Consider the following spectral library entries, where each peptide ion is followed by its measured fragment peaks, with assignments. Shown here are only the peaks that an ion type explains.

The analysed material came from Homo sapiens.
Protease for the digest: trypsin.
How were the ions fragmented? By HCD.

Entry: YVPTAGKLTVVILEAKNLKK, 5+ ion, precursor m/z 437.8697
(129.102,46) [y1-H2O]
(130.086,15) [y1-NH3]
(136.075,72) [immonium Y]
(147.112,18) [y1]
(171.112,10) [internal-PT-CO]
(173.128,8) [internal-TV-CO]
(185.164,10) [internal-VI-CO]
(186.123,5) [internal-GK]
(199.107,9) [internal-PT]
(199.180,13) [internal-IL-CO]
(200.138,7) [internal-AK]
(201.123,6) [internal-TV]
(213.159,6) [internal-VI]
(215.138,11) [internal-LT]
(227.174,8) [internal-IL]
(235.143,100) [a2]
(243.132,9) [internal-LE]
(263.138,20) [b2]
(275.206,5) [y2]
(351.235,14) [y6²⁺]
(356.225,5) [internal-KNL]
(406.751,18) [y7-H2O²⁺]
(415.756,7) [y7²⁺]
(427.263,6) [internal-AKNL]
(434.268,6) [prec-H2O⁵⁺]
(455.257,10) [internal-PTAGK]
(463.295,5) [y8-H2O²⁺]
(472.298,34) [y8²⁺]
(484.324,5) [y4-H2O]
(502.334,12) [y4]
(528.840,21) [y9²⁺]
(568.344,5) [internal-PTAGKL]
(578.375,10) [y10²⁺]
(609.384,5) [y17³⁺]
(630.428,6) [y5]
(701.463,19) [y6]
(812.496,6) [y7-H2O]
(830.505,16) [y7]
(943.589,11) [y8]
Match confidence: 99%

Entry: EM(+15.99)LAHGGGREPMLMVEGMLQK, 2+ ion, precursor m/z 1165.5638
(242.151,1) [internal-LQ]
(257.163,2) [y2-H2O]
(258.146,5) [y2-NH3]
(275.172,3) [y2]
(388.258,6) [y3]
(519.298,1) [y4]
(576.323,8) [y5]
(598.269,2) [b5]
(705.357,7) [y6]
(763.854,1) [b14²⁺]
(804.429,3) [y7]
(813.384,1) [b15²⁺]
(877.906,4) [b16²⁺]
(897.418,2) [b17-H2O²⁺]
(906.426,8) [b17²⁺]
(935.470,8) [y8]
(962.924,1) [b18-H2O²⁺]
(970.980,3) [y18²⁺]
(971.939,8) [b18²⁺]
(990.475,2) [b10-CH4SO]
(1027.522,4) [y19²⁺]
(1028.479,6) [b19²⁺]
(1092.501,9) [b20²⁺]
(1133.568,100) [prec-CH4SO²⁺]
(1156.557,18) [prec-H2O²⁺]
(1331.657,1) [b13-CH4SO]
(1561.781,3) [y13]
(1625.778,1) [b15]
(1690.812,4) [b16-CH4SO]
(1732.858,4) [y16]
(1754.806,3) [b16]
(1942.866,1) [b18]
(2055.964,1) [b19]
Match confidence: 99%

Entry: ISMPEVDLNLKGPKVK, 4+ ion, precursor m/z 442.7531
(102.055,25) [immonium E]
(104.052,34) [immonium M]
(129.102,100) [y1-H2O]
(130.086,20) [y1-NH3]
(147.112,25) [y1]
(173.127,13) [a2]
(183.112,9) [b2-H2O]
(201.122,30) [b2]
(246.180,7) [y2]
(314.151,7) [b3-H2O]
(326.166,6) [internal-PEV]
(382.243,7) [internal-GPKV]
(411.208,6) [b4-H2O]
(479.617,19) [y13³⁺]
(498.829,10) [y9²⁺]
(528.349,21) [y5]
(556.343,24) [y10²⁺]
(558.256,6) [b5]
(605.876,15) [y11²⁺]
(656.445,11) [y6]
(670.400,9) [y12²⁺]
(718.924,11) [y13²⁺]
(719.424,15) [y13²⁺ M+1]
(769.522,6) [y7]
Match confidence: 98%